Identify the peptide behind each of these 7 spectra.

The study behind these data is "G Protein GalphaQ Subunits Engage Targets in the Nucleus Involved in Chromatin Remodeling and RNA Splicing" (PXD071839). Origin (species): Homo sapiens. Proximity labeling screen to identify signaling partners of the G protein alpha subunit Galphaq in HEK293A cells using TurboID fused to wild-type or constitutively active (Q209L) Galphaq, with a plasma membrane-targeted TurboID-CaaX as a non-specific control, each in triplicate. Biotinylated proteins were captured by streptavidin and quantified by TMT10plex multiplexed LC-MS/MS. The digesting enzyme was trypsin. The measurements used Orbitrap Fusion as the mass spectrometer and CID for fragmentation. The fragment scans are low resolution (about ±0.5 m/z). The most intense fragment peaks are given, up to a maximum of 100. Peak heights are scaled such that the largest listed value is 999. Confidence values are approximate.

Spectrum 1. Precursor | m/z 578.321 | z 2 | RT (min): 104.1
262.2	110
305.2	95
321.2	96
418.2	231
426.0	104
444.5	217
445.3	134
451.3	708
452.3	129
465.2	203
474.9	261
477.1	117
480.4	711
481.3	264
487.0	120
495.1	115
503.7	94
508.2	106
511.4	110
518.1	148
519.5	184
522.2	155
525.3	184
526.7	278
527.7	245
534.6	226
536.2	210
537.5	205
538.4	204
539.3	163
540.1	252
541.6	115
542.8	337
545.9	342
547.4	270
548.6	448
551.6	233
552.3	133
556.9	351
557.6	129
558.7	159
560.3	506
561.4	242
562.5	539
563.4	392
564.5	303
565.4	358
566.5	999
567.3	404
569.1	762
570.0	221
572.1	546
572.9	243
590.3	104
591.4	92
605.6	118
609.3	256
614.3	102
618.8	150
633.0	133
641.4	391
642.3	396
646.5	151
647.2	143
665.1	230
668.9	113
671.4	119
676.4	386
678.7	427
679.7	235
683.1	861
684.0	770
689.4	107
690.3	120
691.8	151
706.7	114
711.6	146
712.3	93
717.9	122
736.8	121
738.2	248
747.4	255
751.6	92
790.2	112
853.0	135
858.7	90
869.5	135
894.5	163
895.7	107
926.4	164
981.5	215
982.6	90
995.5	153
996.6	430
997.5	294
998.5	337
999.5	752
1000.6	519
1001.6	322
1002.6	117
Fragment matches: 262.2 -> y2 +SR; 480.4 -> y4 +AF; 609.3 -> y5 +E; 738.2 -> y6 +E; 418.2 -> b1 +[+304.2071]-L; 547.4 -> b2 +E; 676.4 -> b3 +E; 747.4 -> b4 +A; 894.5 -> b5 +F; 981.5 -> b6 +S; 519.5 -> a2; 569.1 -> p-H2O++; 481.3 -> y4 isotope; 895.7 -> b5 isotope; 982.6 -> b6 isotope
Hits:
1. [+304.2071]-LEEAFSR (prob. 0.90)
Modifications: a TMTpro tag on the N-terminus
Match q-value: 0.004

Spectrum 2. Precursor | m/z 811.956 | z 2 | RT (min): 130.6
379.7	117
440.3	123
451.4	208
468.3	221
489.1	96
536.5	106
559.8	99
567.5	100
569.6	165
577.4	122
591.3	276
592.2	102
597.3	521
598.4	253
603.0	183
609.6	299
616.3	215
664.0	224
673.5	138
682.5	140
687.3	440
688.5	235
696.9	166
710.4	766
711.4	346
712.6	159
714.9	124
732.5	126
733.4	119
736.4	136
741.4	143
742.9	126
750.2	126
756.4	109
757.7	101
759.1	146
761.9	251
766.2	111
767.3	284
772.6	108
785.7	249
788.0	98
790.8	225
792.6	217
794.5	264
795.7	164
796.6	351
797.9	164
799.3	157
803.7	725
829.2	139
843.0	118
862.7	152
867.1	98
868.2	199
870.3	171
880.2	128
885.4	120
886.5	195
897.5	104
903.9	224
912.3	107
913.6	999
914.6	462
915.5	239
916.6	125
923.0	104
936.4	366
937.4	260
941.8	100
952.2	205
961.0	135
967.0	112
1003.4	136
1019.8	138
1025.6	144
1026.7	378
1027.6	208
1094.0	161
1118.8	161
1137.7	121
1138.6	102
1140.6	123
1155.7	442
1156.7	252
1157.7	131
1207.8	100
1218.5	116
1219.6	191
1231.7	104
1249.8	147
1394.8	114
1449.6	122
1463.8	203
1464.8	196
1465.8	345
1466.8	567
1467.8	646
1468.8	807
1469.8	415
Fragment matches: 687.3 -> y6; 913.6 -> y8 +PE; 1026.7 -> y9 +I; 1155.7 -> y10 +E; 468.3 -> b1 +[+304.2071]-Y; 597.3 -> b2 +E; 710.4 -> b3 +I; 936.4 -> b5 +PE; 1249.8 -> b8 +SLL; 1137.7 -> y10-H2O; 1231.7 -> b8-H2O; 440.3 -> a1; 682.5 -> a3; 598.4 -> b2 isotope; 711.4 -> b3 isotope; 914.6 -> y8 isotope; 937.4 -> b5 isotope; 1027.6 -> y9 isotope; 1156.7 -> y10 isotope
Hits:
1. [+304.2071]-YEIPESLLAQR (prob. 0.95)
Modifications: a TMTpro tag on the N-terminus
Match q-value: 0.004

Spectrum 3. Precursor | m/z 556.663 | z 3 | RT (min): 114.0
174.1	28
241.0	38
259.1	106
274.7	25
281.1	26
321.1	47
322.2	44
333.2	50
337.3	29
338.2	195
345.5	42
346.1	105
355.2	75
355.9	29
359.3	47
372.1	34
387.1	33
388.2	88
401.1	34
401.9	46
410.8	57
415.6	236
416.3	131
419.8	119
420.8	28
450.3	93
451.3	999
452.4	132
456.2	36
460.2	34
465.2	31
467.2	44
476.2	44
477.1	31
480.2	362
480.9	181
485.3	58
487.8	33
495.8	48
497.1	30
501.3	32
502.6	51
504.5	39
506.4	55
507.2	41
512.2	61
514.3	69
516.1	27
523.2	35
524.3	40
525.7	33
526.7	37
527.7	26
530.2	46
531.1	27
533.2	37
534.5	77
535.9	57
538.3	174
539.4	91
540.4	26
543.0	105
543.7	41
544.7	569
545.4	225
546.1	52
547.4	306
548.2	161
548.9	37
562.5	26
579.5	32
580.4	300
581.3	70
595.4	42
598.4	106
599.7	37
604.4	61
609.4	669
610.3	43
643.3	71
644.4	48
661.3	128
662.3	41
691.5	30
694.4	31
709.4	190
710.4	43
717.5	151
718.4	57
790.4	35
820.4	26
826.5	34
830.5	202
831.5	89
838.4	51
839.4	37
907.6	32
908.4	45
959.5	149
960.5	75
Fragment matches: 451.3 -> y1 +K[+304.2071]; 580.4 -> y2 +E; 709.4 -> y3 +E; 838.4 -> y4 +E; 419.8 -> y4++; 604.4 -> b3 +[+304.2071]-GEI; 717.5 -> b4 +L; 830.5 -> b5 +L; 415.6 -> b5++; 959.5 -> b6 +E; 480.2 -> b6++; 544.7 -> b7++ +E; 609.4 -> b8++ +E; 452.4 -> y1 isotope; 581.3 -> y2 isotope; 710.4 -> y3 isotope; 718.4 -> b4 isotope; 831.5 -> b5 isotope; 960.5 -> b6 isotope
Hits:
1. [+304.2071]-GEILLEEEK[+304.2071] (prob. 0.99)
Modifications: a TMTpro tag on the N-terminus and a TMTpro tag on K9
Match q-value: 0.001

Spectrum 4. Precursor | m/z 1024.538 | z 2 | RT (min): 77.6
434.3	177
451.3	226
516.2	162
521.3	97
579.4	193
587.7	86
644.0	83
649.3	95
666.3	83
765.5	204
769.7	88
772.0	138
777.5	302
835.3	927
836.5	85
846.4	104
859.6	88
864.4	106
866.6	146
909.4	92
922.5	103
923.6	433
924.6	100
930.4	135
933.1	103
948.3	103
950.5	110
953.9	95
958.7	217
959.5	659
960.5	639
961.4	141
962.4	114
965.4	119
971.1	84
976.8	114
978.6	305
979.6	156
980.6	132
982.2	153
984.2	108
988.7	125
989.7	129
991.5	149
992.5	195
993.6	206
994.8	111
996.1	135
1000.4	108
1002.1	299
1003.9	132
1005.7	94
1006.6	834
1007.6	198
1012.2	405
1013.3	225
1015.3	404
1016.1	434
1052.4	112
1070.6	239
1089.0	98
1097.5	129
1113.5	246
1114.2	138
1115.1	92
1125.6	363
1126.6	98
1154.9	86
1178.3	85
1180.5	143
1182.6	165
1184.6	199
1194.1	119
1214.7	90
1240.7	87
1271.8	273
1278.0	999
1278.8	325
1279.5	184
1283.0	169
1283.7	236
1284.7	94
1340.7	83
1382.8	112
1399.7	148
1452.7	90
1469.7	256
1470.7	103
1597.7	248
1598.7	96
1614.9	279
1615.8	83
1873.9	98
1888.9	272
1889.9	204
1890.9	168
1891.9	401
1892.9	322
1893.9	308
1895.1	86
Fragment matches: 451.3 -> y1 +K[+304.2071]; 579.4 -> y2 +Q; 765.5 -> y4 +GE; 866.6 -> y5 +T; 923.6 -> y6 +G; 1070.6 -> y7 +F; 1184.6 -> y8 +N; 1271.8 -> y9 +S; 1399.7 -> y10 +Q; 1614.9 -> y12 +SQ; 434.3 -> b1 +[+304.2071]-E; 521.3 -> b2 +S; 649.3 -> b3 +Q; 777.5 -> b4 +Q; 864.4 -> b5 +S; 978.6 -> b6 +N; 1125.6 -> b7 +F; 1182.6 -> b8 +G; 1283.7 -> b9 +T; 1340.7 -> b10 +G; 1469.7 -> b11 +E; 1597.7 -> b12 +Q; 1382.8 -> y10-NH3; 846.4 -> b5-H2O; 1452.7 -> b11-NH3; 1015.3 -> p-H2O++; 924.6 -> y6 isotope; 979.6 -> b6 isotope; 1126.6 -> b7 isotope; 1284.7 -> b9 isotope; 1470.7 -> b11 isotope; 1598.7 -> b12 isotope; 1615.8 -> y12 isotope
Hits:
1. [+304.2071]-ESQQSNFGTGEQK[+304.2071] (prob. 0.99)
Modifications: a TMTpro tag on the N-terminus and a TMTpro tag on K13
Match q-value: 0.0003

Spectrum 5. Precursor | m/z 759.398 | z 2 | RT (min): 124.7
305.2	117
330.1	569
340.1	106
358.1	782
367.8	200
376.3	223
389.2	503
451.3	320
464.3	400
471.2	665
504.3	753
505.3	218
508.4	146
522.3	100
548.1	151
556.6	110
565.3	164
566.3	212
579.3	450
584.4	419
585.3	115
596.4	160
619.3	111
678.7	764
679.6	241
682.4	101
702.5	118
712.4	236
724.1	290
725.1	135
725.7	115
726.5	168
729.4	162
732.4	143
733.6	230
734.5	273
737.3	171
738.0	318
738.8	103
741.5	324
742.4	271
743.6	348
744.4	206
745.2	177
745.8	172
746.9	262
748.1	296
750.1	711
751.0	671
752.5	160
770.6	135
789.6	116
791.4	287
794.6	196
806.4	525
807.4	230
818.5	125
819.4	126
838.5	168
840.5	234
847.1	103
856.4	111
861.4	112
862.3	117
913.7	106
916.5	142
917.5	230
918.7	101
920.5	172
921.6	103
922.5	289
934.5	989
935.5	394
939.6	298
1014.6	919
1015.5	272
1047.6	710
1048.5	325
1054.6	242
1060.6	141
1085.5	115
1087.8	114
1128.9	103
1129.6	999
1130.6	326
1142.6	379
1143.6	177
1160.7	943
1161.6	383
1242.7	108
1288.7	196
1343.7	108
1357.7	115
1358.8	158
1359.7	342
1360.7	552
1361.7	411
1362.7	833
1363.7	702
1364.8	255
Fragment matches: 389.2 -> y3 +ITR; 504.3 -> y4 +D; 619.3 -> y5 +D; 922.5 -> y8 +GVF; 1085.5 -> y9 +Y; 1142.6 -> y10 +G; 376.3 -> b1 +[+304.2071]-A; 596.4 -> b3 +GY; 752.5 -> b5 +GV; 1014.6 -> b7 +FD; 1129.6 -> b8 +D; 1242.7 -> b9 +I; 1343.7 -> b10 +T; 734.5 -> b5-H2O; 750.1 -> p-H2O++; 505.3 -> y4 isotope; 1015.5 -> b7 isotope; 1130.6 -> b8 isotope; 1143.6 -> y10 isotope
Hits:
1. [+304.2071]-AGYGVFDDITR (prob. 0.99)
Modifications: a TMTpro tag on the N-terminus
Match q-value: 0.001

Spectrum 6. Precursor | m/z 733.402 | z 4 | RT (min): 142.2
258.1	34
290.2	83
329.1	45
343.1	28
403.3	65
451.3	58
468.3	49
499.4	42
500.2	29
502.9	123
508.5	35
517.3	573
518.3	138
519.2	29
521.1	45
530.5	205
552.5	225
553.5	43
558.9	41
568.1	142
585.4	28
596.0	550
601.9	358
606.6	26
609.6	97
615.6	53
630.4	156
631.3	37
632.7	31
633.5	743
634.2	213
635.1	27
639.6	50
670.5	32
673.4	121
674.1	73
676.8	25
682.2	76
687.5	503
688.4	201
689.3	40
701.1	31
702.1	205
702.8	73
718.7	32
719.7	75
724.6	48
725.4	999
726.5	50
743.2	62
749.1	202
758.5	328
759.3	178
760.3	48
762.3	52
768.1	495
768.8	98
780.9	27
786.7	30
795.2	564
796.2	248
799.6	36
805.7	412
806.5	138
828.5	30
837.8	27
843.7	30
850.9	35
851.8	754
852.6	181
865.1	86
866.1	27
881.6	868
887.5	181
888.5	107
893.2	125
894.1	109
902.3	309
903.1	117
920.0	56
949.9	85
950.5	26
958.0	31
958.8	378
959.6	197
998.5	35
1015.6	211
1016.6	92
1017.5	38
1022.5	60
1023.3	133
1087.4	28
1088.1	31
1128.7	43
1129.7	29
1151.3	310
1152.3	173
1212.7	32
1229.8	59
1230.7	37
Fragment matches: 290.2 -> y2 +DR; 403.3 -> y3 +L; 517.3 -> y4 +N; 630.4 -> y5 +I; 687.5 -> y6 +G; 758.5 -> y7 +A; 887.5 -> y8 +E; 1015.6 -> y9 +Q; 1128.7 -> y10 +L; 1229.8 -> y11 +T; 615.6 -> y11++; 502.9 -> b6++; 552.5 -> b7++ +V; 609.6 -> b8++ +N; 673.4 -> b9++ +Q; 702.1 -> b10++ +G; 795.2 -> b11++ +W; 851.8 -> b12++ +I; 902.3 -> b13++ +T; 958.8 -> b14++ +L; 1087.4 -> b16++ +QE; 1151.3 -> b18++ +AG; 893.2 -> b13-H2O++; 518.3 -> y4 isotope; 631.3 -> y5 isotope; 688.4 -> y6 isotope; 759.3 -> y7 isotope; 888.5 -> y8 isotope; 1016.6 -> y9 isotope; 1129.7 -> y10 isotope; 1230.7 -> y11 isotope
Hits:
1. [+304.2071]-RVEESVVNQGWITLQEAGINLDR (prob. 0.99)
Modifications: a TMTpro tag on the N-terminus
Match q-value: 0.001

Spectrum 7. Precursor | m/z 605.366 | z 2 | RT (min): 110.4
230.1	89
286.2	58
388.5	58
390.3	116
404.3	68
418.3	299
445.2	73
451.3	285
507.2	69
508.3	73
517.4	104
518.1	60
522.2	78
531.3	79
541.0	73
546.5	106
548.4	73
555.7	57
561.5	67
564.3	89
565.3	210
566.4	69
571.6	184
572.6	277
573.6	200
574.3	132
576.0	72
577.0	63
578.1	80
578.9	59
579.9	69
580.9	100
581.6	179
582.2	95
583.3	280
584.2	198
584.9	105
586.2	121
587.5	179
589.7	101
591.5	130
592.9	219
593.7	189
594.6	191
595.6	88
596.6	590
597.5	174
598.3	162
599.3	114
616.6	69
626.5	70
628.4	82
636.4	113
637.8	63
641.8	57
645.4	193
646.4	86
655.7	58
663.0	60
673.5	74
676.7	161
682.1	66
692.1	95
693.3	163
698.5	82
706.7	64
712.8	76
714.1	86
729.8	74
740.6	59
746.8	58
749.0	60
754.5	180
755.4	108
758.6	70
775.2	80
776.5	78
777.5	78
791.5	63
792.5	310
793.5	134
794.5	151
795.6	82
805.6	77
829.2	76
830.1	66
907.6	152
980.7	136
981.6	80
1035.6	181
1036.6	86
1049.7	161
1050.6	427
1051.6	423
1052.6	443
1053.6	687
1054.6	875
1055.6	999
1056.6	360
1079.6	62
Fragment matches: 517.4 -> y4; 645.4 -> y5 +Q; 792.5 -> y6 +F; 418.3 -> b1 +[+304.2071]-L; 565.3 -> b2 +F; 693.3 -> b3 +Q; 794.5 -> b4 +T; 907.6 -> b5 +I; 1035.6 -> b6 +Q; 286.2 -> y2-NH3; 628.4 -> y5-NH3; 776.5 -> b4-H2O; 777.5 -> b4-NH3; 390.3 -> a1; 596.6 -> p-H2O++; 566.4 -> b2 isotope; 646.4 -> y5 isotope; 793.5 -> y6 isotope; 795.6 -> b4 isotope; 1036.6 -> b6 isotope
Hits:
1. [+304.2071]-LFQTIQR (prob. 0.99)
Modifications: a TMTpro tag on the N-terminus
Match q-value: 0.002